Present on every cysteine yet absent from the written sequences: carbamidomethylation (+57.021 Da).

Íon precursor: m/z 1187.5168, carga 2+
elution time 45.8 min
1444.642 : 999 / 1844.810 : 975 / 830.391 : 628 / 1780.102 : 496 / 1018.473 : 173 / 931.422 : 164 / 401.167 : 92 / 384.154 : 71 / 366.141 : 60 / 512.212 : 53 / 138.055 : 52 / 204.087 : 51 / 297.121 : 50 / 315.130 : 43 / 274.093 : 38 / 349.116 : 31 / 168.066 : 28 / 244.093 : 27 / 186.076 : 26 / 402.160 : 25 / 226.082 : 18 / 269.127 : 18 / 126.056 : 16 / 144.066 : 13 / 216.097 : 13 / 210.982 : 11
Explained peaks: a2 216.097, b2-H2O 226.082, b2 244.093, b3-H2O 297.121, b3 315.130, b4-H2O 384.154, PSES internal 401.167, b4 402.160, b5-H2O 512.212, y7 830.391, y8 931.422, y9 1018.473, y13 1444.642, y17 1844.810
Proposed peptides:
  ENASQPSESPAEESTPEQAEEK	strong
Mods: none; Explained intensity: 80%; Bond coverage: 8 of 21; Measured neutral mass: 2373.019 Da

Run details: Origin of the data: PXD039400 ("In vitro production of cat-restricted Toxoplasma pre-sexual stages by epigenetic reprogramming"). Organisms in this study: Homo sapiens and Toxoplasma gondii RH. Sample details: strain: RH AP2XII-1 mAID / AP2XI-2 mAID; material: infected human foreskin fibroblast cells; genotype: AP2XII-1 and AP2XI-2 conditional double knockdown (auxin-inducible degron); treatment: indole-3-acetic acid (AP2 depletion); time: 48 h; medium: DMEM with 10% fetal bovine serum. Protein cleavage by trypsin. MS/MS acquired on Q Exactive HF.